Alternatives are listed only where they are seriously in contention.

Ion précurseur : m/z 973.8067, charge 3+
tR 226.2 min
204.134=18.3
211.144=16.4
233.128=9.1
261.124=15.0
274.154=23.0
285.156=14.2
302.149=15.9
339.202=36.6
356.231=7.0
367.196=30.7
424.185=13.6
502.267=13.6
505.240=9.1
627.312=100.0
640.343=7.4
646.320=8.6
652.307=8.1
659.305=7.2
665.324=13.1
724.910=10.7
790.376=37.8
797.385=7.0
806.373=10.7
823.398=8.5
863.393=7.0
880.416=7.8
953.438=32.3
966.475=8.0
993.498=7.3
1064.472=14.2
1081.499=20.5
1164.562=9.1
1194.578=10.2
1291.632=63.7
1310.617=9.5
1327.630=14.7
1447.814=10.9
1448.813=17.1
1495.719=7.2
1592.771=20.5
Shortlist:
#1 IGNVEYFGLGNYPGFPLQYYPYYGK [secure]
Elemental formula: C144H191N29O37
Theoretical neutral mass: 2918.3956 Da
Mass error: +0.9 ppm
Cleavages seen: 15 of 24
Protein match: Sodium/potassium-transporting ATPase subunit beta (ATP1B1, A0A5F4W9X4)
Neutral mass: 2918.398 Da
Order not fixed by the main ion series: I1-N3, V4-F7, G10-N11, G14-F15, P21-Y22, G24-K25
What each peak is: 204.13 y2+, 211.14 internal PL, 233.13 internal YP-CO, 261.12 internal YP, 285.16 b3+, 302.15 internal PGF, 339.20 internal PLQ, 367.20 y3+, 424.19 internal YYP, 502.27 internal PLQY, 627.31 y5+, 640.34 internal PGFPLQ, 646.32 y10++, 659.31 b6-NH3+, 665.32 internal PLQYY, 790.38 y6+, 806.37 b7-NH3+, 823.40 b7+, 863.39 b8-NH3+, 880.42 b8+, 953.44 y7+, 993.50 b9+, 1064.47 y8-NH3+, 1081.50 y8+, 1164.56 b11+, 1194.58 y9+, 1291.63 y10+, 1310.62 b12-NH3+, 1327.63 b12+, 1495.72 y12+, 1592.77 y13+

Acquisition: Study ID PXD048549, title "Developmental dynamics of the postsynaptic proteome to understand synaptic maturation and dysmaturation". The study's record names Callithrix jacchus and Mus musculus. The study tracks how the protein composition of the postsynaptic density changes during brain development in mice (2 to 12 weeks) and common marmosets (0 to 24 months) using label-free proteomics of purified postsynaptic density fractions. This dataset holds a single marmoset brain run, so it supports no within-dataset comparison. Experimental condition: health: normal; time: adult; extract: postsynaptic density fraction. Cleaved with trypsin. Recorded with HCD fragmentation (instrument: Q Exactive HF-X).